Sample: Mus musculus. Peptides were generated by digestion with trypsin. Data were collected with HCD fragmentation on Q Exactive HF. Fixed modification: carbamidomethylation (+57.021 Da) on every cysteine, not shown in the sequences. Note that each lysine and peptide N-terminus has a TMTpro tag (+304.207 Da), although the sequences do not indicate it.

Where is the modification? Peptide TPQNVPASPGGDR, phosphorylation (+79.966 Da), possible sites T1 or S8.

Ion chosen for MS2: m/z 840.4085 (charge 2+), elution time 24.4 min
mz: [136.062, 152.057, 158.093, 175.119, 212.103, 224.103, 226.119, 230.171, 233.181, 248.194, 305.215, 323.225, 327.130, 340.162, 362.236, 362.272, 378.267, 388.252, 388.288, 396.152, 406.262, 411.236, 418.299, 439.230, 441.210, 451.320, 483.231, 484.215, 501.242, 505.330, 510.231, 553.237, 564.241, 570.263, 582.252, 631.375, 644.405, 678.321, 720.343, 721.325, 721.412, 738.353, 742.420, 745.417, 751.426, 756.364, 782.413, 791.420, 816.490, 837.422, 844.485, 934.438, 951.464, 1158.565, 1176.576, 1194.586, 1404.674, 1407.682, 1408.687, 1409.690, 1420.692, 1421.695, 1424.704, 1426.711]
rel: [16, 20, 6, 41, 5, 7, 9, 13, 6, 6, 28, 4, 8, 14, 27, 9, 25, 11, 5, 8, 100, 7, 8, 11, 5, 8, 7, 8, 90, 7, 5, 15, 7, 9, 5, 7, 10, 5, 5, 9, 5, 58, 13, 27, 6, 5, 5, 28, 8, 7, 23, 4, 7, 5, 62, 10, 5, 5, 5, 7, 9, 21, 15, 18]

Ion evidence (b1 at 406.262, b4 at 745.417 and b5 at 844.485) fits S8, not T1. Site: S8. Peptide: TPQNVPAS(ph)PGGDR.

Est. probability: 99%
Peak annotations: 175.119 y1 +R; 501.242 y5; 406.262 b1 +T; 631.375 b3 +PQ; 745.417 b4 +N; 844.485 b5 +V; 158.093 y1-17; 483.231 y5-18; 484.215 y5-17; 570.263 y6-98; 738.353 y8-98; 837.422 y9-98; 951.464 y10-98; 1176.576 y12-98; 378.267 a1; 816.490 a5; 791.420 parent-98(2+); 212.103 PGG internal; 226.119 PQ internal; 327.130 PGGD internal; 340.162 PQN internal; 439.230 PQNV internal; 305.215 tag ion